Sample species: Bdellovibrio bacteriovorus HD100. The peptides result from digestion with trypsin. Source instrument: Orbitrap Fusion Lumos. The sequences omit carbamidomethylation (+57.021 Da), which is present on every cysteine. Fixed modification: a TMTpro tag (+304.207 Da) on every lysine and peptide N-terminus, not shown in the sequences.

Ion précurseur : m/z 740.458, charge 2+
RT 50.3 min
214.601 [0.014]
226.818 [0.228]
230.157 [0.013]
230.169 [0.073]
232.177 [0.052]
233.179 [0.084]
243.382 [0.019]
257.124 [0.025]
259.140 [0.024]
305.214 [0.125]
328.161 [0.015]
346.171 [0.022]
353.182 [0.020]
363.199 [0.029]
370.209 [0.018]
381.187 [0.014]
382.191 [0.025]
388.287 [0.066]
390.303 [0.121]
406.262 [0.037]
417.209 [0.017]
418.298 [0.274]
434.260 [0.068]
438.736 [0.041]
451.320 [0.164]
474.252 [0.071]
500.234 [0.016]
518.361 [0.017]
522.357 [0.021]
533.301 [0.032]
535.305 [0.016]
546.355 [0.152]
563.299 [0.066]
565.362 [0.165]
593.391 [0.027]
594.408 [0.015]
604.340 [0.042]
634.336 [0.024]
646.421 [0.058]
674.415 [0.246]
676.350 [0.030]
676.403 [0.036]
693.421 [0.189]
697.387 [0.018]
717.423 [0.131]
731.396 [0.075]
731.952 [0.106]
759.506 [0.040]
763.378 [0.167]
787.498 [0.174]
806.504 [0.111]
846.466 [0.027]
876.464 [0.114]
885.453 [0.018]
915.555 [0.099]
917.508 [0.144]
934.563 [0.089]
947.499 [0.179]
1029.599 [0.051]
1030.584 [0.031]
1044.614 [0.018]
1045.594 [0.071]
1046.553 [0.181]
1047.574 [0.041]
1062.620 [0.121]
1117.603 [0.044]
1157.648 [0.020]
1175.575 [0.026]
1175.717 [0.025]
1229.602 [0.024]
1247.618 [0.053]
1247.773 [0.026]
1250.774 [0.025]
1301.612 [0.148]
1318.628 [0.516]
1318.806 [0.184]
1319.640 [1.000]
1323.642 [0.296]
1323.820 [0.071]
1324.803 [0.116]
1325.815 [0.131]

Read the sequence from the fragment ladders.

The neutral mass is 1478.901 Da for the 2+ precursor at m/z 740.458.

y series read C-terminus first; origin at water plus a proton (19.018):
y1 451.320: +432.302 = K(+304.21)
y2 565.362: +114.042 = N
y3 693.421: +128.059 = Q
y4 806.504: +113.083 = L/I
y5 934.563: +128.059 = Q
y6 1062.620: +128.057 = Q
Between the last y ion and the whole peptide (MH+): 417.29 = L/I with the terminal +304.21

Starting from a proton (1.007), the b series reads from the N-terminus:
b1 418.298: +417.291 = L/I with the terminal +304.21
b2 546.355: +128.057 = Q
b3 674.415: +128.060 = Q
b4 787.498: +113.083 = L/I
b5 915.555: +128.057 = Q
b6 1029.599: +114.044 = N
Subtracting water and the last b ion from MH+: 432.30 = K(+304.21)

Match: IQQIQNK, calculated mass 1478.907 Da. The masses do not tell L from I, so that choice is not read from the ladders.

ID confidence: 0.99
Assignments: y1 at 451.320 | y2 at 565.362 | y3 at 693.421 | y4 at 806.504 | y5 at 934.563 | y6 at 1062.620 | b1 at 418.298 | b2 at 546.355 | b3 at 674.415 | b4 at 787.498 | b5 at 915.555 | b6 at 1029.599 | y6-NH3 at 1045.594 | a1 at 390.303 | a2 at 518.361 | a3 at 646.421 | a4 at 759.506 | parent-NH3^2+ at 731.952 | int(QQI) at 370.209 | intact tag at 305.214
Probably co-isolated: EEAELAVASTR [z=2] - y3 at 363.199 | y5 at 533.301 | b2 at 563.299 | y6 at 604.340 | b3 at 634.336 | y7 at 717.423 | b4 at 763.378 | y8 at 846.466 | b5 at 876.464 | y9 at 917.508 | b6 at 947.499 | b8 at 1117.603